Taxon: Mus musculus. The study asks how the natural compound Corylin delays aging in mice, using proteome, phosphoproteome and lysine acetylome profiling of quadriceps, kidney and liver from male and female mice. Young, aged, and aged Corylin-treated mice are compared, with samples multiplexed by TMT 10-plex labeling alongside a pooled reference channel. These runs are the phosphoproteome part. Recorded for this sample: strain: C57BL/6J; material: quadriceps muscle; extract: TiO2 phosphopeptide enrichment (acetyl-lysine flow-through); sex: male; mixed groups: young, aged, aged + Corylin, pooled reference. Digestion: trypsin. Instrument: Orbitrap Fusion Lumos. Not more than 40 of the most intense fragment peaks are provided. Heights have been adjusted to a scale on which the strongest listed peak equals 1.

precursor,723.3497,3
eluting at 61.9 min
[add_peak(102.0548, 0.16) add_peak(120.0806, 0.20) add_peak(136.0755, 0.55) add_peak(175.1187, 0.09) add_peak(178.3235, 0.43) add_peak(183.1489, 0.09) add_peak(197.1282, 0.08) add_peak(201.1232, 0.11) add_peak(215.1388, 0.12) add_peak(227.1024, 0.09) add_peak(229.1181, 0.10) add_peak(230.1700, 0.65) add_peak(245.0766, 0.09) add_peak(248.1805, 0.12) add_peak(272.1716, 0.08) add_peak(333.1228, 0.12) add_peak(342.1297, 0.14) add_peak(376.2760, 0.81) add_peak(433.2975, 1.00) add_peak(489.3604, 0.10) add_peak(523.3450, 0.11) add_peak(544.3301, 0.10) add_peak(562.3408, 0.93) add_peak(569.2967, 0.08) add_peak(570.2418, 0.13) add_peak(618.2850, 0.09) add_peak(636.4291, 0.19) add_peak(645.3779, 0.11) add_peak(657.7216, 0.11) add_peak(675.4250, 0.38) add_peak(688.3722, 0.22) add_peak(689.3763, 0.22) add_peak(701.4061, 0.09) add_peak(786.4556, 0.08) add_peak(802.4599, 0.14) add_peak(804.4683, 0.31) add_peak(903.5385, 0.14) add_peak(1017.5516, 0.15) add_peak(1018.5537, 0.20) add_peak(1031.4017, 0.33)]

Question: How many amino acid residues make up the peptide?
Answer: The peptide is 17 residues long.

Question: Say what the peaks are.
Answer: 376.2760: y1, 433.2975: y2, 562.3408: y3, 675.4250: y4, 804.4683: y5, 903.5385: y6, 333.1228: b3, 1031.4017: b9, 544.3301: y3-H2O, 786.4556: y5-H2O, 201.1232: DI-CO internal, 227.1024: PE internal, 229.1181: DI internal, 245.0766: ED internal, 342.1297: PED internal, 570.2418: PEDID internal, 102.0548: immonium E, 136.0755: immonium Y, 230.1700: cleaved tag

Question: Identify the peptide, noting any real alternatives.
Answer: NAM[+15.9949]PEDIDEYAVEIEGK[+229.1629]
ID confidence: confident, 99%

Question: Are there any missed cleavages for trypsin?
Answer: It has none.

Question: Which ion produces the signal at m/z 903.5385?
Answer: Ion y6 is the peak at m/z 903.5385: the last 6 residues (VEIEGK), charge 1+.